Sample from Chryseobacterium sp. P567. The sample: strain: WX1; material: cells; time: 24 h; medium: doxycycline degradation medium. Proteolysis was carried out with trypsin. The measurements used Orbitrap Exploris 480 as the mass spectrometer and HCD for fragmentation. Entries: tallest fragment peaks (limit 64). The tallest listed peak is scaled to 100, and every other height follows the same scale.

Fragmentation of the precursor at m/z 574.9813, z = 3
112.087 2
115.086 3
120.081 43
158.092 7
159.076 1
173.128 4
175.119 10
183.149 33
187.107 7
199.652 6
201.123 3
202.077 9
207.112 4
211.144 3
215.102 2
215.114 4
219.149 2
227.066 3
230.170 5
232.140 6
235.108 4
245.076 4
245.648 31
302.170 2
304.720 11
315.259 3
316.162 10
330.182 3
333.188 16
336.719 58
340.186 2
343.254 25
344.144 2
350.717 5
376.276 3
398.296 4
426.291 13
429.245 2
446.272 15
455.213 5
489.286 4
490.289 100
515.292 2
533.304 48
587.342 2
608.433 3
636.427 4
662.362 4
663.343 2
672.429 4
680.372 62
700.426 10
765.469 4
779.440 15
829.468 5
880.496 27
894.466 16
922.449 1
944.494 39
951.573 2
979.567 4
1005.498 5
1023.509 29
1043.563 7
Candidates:
- (tmt)-LM(ox)PIEDVFSITGR | 99%
Modified residues: a TMT 6/10/11-plex tag on the N-terminus and oxidation on M2
Mass error: -0.2 ppm
Cleavages seen: 12 of 12
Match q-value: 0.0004
Precursor neutral mass: 1721.922 Da
Termini: one end was not made by the enzyme
Residues the ladder does not order: none
Explained peaks:
m/z 112.087: immonium R-17
m/z 120.081: immonium F
m/z 158.092: y1-17
m/z 159.076: int TG
m/z 173.128: int SI-28
m/z 175.119: y1
m/z 183.149: int PI-28
m/z 187.107: int DV-28
m/z 201.123: int SI
m/z 207.112: int FS-28
m/z 211.144: int PI
m/z 215.102: int DV
m/z 215.114: y2-17
m/z 227.066: int ED-18
m/z 230.170: intact tag
m/z 232.140: y2
m/z 235.108: int FS
m/z 245.076: int ED
m/z 302.170: int SIT
m/z 315.259: a1
m/z 316.162: y3-17
m/z 333.188: y3
m/z 340.186: int PIE
m/z 343.254: b1
m/z 344.144: int EDV
m/z 426.291: b2-64
m/z 429.245: y4-17
m/z 446.272: y4
m/z 455.213: int PIED
m/z 490.289: b2
m/z 515.292: y5-18
m/z 533.304: y5
m/z 587.342: b3
m/z 636.427: b4-64
m/z 662.362: y6-18
m/z 663.343: y6-17
m/z 672.429: a4
m/z 680.372: y6
m/z 700.426: b4
m/z 765.469: b5-64
m/z 779.440: y7
m/z 829.468: b5
m/z 880.496: b6-64
m/z 894.466: y8
m/z 944.494: b6
m/z 979.567: b7-64
m/z 1005.498: y9-18
m/z 1023.509: y9
m/z 1043.563: b7